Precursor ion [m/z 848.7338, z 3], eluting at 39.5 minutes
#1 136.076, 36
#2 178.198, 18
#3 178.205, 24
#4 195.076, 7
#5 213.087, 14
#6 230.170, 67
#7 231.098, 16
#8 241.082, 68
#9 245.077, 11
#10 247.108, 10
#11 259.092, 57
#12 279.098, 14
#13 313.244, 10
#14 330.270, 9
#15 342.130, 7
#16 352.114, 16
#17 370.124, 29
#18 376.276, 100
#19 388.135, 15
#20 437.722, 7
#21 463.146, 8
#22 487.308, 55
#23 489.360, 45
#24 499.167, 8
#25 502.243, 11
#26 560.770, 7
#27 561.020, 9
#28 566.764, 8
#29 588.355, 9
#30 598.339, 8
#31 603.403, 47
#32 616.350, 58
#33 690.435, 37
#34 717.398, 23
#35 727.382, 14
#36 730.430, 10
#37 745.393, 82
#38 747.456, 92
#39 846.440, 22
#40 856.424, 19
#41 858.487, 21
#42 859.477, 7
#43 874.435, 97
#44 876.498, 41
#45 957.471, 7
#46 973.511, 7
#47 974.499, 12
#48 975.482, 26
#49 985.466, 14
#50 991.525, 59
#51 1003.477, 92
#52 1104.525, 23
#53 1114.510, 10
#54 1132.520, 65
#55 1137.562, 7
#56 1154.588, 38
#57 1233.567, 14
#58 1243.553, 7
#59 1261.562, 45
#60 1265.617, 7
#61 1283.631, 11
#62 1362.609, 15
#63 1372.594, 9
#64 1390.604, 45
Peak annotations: imm. Y (136.076); intact tag (230.170); EE-CO internal (231.098); EE-H2O internal (241.082); DE internal (245.077); EE internal (259.092); YD internal (279.098); a1 (330.270); EEE-H2O internal (370.124); y1 (376.276); EEE internal (388.135); b5^2+ (437.722); b2 (487.308); y2 (489.360); b6^2+ (502.243); b7^2+ (566.764); a3 (588.355); b3-H2O (598.339); y3 (603.403); b3 (616.350); y4 (690.435); a4 (717.398); b4-H2O (727.382); y5-NH3 (730.430); b4 (745.393); y5 (747.456); a5 (846.440); b5-H2O (856.424); y6-H2O (858.487); y6-NH3 (859.477); b5 (874.435); y6 (876.498); y7-H2O (973.511); y7-NH3 (974.499); a6 (975.482); b6-H2O (985.466); y7 (991.525); b6 (1003.477); a7 (1104.525); b7-H2O (1114.510); b7 (1132.520); y8-NH3 (1137.562); y8 (1154.588); a8 (1233.567); b8-H2O (1243.553); b8 (1261.562); y9-H2O (1265.617); y9 (1283.631); a9 (1362.609); b9-H2O (1372.594); b9 (1390.604)
Likeliest peptide: [TMT6plex]-KEEEEEEEEYDEGSNLK[TMT6plex], probability 90% or K[TMT6plex]EEEEEEEEYDEGSNLK[TMT6plex], probability 10%
Theoretical neutral mass: 2543.1804 Da; Mass error: -0.3 ppm; Explained intensity: 92%; Measured neutral mass: 2543.180 Da; Residues whose order the peaks leave open: K1-E2

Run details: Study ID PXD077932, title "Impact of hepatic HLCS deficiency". Material from Mus musculus was analysed. Sample details: run type: fraction series; material: liver; genotype: Hlcs floxed; time: 24 h fasted; tmt mix: eGFP-injected control and iCre-injected Hlcs liver knockout; fraction: 17. Enzymatic digestion was performed using trypsin. Instrument and fragmentation method: Orbitrap Fusion Lumos, HCD.